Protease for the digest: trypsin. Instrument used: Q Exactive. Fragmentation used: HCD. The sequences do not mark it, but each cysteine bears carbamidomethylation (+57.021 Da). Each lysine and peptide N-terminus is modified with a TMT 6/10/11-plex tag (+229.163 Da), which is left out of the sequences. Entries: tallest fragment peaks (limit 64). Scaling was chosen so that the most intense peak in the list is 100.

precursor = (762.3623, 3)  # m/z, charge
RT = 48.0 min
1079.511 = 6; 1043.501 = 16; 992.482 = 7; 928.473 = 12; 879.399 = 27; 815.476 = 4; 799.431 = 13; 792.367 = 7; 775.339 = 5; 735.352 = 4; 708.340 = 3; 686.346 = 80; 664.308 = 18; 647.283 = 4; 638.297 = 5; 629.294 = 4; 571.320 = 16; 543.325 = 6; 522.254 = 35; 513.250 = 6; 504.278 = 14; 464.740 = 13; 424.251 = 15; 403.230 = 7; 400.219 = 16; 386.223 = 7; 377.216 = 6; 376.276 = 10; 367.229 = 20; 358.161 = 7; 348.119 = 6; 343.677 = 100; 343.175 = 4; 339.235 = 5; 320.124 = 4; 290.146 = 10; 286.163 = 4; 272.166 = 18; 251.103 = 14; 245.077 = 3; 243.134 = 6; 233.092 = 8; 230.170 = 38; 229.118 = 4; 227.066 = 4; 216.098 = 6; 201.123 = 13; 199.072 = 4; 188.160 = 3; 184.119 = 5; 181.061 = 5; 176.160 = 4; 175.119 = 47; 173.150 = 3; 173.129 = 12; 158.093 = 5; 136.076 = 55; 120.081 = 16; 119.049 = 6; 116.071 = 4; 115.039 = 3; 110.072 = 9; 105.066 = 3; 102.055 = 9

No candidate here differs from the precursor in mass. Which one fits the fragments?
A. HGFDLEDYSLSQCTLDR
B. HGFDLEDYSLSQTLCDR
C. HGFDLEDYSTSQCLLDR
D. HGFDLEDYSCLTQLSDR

A

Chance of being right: 99%
Labelled peaks: E immonium = 102.055; H immonium = 110.072; F immonium = 120.081; Y immonium = 136.076; y1-17 = 158.093; internal-SL-28 = 173.129; y1 = 175.119; b1^2 = 184.119; internal-SL = 201.123; internal-SQ = 216.098; internal-ED-18 = 227.066; internal-DL = 229.118; cleaved tag = 230.170; internal-YS-18 = 233.092; internal-LE = 243.134; internal-ED = 245.077; internal-YS = 251.103; b3^2 = 286.163; y2 = 290.146; internal-GFD = 320.124; a1 = 339.235; b4^2 = 343.677; internal-DLE = 358.161; b1 = 367.229; b5^2 = 400.219; y3 = 403.230; b2 = 424.251; b6^2 = 464.740; y4 = 504.278; b7-18^2 = 513.250; b7^2 = 522.254; a3 = 543.325; b3 = 571.320; b9-18^2 = 638.297; y5-17 = 647.283; y5 = 664.308; b4 = 686.346; y6-17 = 775.339; y6 = 792.367; b5 = 799.431; y7 = 879.399; b6 = 928.473; y8 = 992.482; b7 = 1043.501; y9 = 1079.511